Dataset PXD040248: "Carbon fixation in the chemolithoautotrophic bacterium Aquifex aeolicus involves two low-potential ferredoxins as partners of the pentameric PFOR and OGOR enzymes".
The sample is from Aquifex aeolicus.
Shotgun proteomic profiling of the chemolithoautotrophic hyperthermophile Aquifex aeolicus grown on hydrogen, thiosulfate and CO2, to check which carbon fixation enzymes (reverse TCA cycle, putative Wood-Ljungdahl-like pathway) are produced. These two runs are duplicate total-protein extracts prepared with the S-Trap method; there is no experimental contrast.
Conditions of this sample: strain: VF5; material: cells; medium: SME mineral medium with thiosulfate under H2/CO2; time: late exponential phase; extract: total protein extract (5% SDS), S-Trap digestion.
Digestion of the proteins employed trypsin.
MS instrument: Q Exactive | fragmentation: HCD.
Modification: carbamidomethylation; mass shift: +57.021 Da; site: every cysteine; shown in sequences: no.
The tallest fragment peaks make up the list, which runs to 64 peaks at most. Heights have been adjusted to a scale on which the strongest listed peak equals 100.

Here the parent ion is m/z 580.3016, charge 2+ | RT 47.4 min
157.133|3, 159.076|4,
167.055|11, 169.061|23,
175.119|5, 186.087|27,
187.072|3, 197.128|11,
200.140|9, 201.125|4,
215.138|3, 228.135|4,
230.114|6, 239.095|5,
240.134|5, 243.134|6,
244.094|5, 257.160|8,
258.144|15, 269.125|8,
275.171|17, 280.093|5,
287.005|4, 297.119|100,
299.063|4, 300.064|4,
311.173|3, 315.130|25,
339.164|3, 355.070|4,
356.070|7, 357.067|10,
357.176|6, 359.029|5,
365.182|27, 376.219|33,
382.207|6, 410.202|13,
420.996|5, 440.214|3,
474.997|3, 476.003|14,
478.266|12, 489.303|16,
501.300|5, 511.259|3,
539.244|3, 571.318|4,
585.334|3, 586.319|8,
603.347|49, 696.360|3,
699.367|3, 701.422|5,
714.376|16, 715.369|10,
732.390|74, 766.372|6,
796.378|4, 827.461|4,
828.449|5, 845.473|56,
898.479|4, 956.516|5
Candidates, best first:
1) EGQLENLTQK (confidence 99%)
PTMs: none
Share of listed intensity explained: 76%
Backbone bonds with an ion: 7 of 9
From protein: Probable DNA double-strand break repair Rad50 ATPase (rad50, O67124)
Location: 433-442
Order not fixed by the main ion series: E1-G2, Q9-K10
Marked peaks:
m/z 297.119: b3-18
m/z 732.390: y6
m/z 845.473: y7
m/z 603.347: y5
m/z 376.219: y3
m/z 186.087: GQ internal
m/z 315.130: b3
m/z 169.061: b2-18
m/z 275.171: y2
m/z 714.376: y6-18
m/z 489.303: y4
m/z 258.144: y2-17
m/z 410.202: b4-18
m/z 478.266: y8-18^2
m/z 197.128: LT-18 internal
m/z 715.369: y6-17
m/z 200.140: NL-28 internal
m/z 257.160: y2-18
m/z 586.319: y5-17
m/z 357.176: LEN internal
m/z 243.134: LE internal
m/z 230.114: TQ internal
m/z 766.372: b7-18
m/z 828.449: y7-17
m/z 244.094: EN internal
m/z 827.461: y7-18
m/z 228.135: NL internal
m/z 159.076: a2
m/z 187.072: b2
m/z 585.334: y5-18
m/z 539.244: b5-18
m/z 215.138: LT internal
m/z 339.164: LEN-18 internal